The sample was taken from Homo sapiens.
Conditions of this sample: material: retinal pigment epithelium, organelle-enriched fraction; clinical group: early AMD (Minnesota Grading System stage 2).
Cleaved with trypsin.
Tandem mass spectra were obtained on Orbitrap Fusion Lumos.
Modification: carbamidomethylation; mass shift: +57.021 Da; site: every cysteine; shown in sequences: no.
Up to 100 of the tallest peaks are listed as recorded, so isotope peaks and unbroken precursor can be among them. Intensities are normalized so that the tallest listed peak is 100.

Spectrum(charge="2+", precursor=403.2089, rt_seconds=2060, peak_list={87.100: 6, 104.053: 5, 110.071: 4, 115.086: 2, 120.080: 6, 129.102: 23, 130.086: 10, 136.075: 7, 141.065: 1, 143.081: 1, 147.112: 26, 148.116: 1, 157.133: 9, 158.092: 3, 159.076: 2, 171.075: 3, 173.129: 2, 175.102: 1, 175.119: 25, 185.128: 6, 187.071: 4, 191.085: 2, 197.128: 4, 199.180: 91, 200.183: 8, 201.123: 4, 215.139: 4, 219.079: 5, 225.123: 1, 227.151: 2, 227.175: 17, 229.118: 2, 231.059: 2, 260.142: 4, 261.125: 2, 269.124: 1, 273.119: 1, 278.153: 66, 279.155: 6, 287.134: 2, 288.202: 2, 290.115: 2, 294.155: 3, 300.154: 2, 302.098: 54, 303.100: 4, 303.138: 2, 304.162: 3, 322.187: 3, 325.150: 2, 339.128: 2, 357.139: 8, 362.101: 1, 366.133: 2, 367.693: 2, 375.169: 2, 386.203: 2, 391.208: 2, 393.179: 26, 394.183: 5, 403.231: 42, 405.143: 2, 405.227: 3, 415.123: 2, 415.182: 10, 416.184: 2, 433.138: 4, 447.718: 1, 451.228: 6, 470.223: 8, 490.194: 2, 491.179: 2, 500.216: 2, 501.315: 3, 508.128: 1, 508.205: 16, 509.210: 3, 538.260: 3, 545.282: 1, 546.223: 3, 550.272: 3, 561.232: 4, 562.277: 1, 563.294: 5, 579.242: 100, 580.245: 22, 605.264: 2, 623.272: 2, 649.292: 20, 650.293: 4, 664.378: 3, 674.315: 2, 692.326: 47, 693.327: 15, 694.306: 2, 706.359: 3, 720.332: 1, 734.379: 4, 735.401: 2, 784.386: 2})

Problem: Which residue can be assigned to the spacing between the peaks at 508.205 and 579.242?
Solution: Observed 71.037, residue mass 71.037, matched to alanine (A).

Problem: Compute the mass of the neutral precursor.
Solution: That works out to 804.403 Da: (m/z − 1.00728) × 2.

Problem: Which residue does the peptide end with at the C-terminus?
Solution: Lysine, written K.

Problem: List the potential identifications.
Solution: LLADDMK, 99%

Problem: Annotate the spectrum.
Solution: 104.053 = imm. M, 129.102 = y1-H2O, 130.086 = y1-NH3, 147.112 = y1, 148.116 = y1 M+1, 157.133 = internal LA-CO, 159.076 = internal AD-CO, 185.128 = internal LA, 187.071 = internal AD, 199.180 = a2, 200.183 = a2 M+1, 227.175 = b2, 231.059 = internal DD, 260.142 = y2-H2O, 261.125 = y2-NH3, 278.153 = y2, 279.155 = y2 M+1, 300.154 = internal LAD, 302.098 = internal ADD, 303.100 = internal ADD M+1, 362.101 = internal DDM, 375.169 = y3-H2O, 393.179 = y3, 394.183 = y3 M+1, 415.182 = internal LADD, 416.184 = internal LADD M+1, 433.138 = internal ADDM, 490.194 = y4-H2O, 491.179 = y4-NH3, 508.205 = y4, 509.210 = y4 M+1, 561.232 = y5-H2O, 579.242 = y5, 580.245 = y5 M+1, 674.315 = y6-H2O, 692.326 = y6, 693.327 = y6 M+1